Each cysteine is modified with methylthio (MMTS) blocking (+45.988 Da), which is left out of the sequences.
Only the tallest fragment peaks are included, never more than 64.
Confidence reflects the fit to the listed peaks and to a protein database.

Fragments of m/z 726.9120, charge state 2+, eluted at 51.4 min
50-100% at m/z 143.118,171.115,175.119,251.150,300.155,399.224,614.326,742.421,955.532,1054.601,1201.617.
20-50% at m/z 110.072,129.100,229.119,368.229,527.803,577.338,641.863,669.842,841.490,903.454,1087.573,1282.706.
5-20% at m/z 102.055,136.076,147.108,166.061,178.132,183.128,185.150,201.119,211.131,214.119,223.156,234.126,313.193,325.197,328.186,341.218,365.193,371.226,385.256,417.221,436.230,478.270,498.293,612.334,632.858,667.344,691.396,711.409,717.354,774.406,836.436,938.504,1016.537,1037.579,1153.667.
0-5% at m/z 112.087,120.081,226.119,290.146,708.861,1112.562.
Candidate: AVEVVNVKPQVDR
Probability correct: 0.99
Modified residues: none | Molecular formula: C63H109N19O20 | Monoisotopic mass: 1451.8096 Da | Error: -0.1 ppm | Share of listed intensity explained: 66% | Bonds covered: 10 of 12 | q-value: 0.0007 | Source protein: adenosylhomocysteinase (AHCY, A0A8V0ZZJ0) | Residues: 316-328 | Species: Gallus gallus | Termini: one end was not made by the enzyme
Peak identities: y8 = 955.532, b3 = 300.155, y5 = 614.326, b2 = 171.115, y9 = 1054.601, y6 = 742.421, a2 = 143.118, b4 = 399.224, y1 = 175.119, y7 = 841.490, y11(2+) = 641.863, y9(2+) = 527.803, y10(2+) = 577.338, y11 = 1282.706, internal VE = 229.119, y10 = 1153.667, y8-17 = 938.504, y8(2+) = 478.270, a4 = 371.226, internal VN = 214.119, b6 = 612.334, y9-17 = 1037.579, b5 = 498.293, internal VEV = 328.186, Imm-E = 102.055, b7 = 711.409, y12(2+) = 691.396, y11-18(2+) = 632.858, Imm-R-17 = 112.087, y2 = 290.146, internal PQ = 226.119

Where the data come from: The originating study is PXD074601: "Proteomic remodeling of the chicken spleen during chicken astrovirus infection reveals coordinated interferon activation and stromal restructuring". Source species: Gallus gallus. Experimental condition: strain: specific-pathogen-free White Leghorn; material: spleen; time: 4 days post-infection. Protease used: trypsin. Instrument = Q Exactive.